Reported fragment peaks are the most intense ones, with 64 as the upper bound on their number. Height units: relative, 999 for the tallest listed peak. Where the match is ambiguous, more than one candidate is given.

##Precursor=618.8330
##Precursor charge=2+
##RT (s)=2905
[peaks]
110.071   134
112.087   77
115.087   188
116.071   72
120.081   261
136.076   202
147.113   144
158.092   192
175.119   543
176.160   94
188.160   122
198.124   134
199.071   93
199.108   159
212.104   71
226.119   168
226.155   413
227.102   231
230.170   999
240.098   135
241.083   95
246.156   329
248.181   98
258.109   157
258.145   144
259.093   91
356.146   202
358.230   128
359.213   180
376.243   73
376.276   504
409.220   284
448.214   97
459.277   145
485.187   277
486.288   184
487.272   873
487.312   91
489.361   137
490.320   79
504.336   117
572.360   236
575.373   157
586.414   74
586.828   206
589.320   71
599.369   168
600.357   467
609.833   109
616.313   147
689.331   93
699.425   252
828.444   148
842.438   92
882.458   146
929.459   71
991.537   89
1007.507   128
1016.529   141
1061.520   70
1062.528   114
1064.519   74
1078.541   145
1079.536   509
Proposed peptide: [+229.1629]-QQINDSFR
Match confidence: 0.95
Lower-ranked matches: -
Modified residues: a TMT 6/10/11-plex tag on the N-terminus; Backbone bonds with an ion: 5 of 7; Protein match: Enhancer of mRNA-decapping protein 4 (EDC4, Q6P2E9); Location: 1135-1142; Taxon: Homo sapiens; Peptide ends: one end was not made by the enzyme; Order not fixed by the main ion series: N4-D5, S6-F7
Peak identities: {"whole tag": 230.170, "y1": 175.119, "y3": 409.220, "imm F": 120.081, "y1-NH3": 158.092, "b2": 486.288, "b3": 599.369, "b5": 828.444, "b1": 358.230, "imm R-NH3": 112.087}

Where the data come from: The sample comes from Homo sapiens. HEK293 cells transfected with myc-PMP22 variants; anti-myc co-IP from CHAPS lysates, chloroform/methanol precipitation, trypsin digestion, TMT 6-plex labelling; MudPIT LC-MS/MS on Q Exactive HF or Exploris 480, DDA HCD. The sample: strain: HEK293; material: cell lysate; treatment: anti-myc co-immunoprecipitation (PMP22 bait); extract: anti-myc immunoprecipitate; method: TMT 6-plex, MudPIT LC-MS/MS. The proteins underwent trypsin digestion. The fragments were produced by HCD.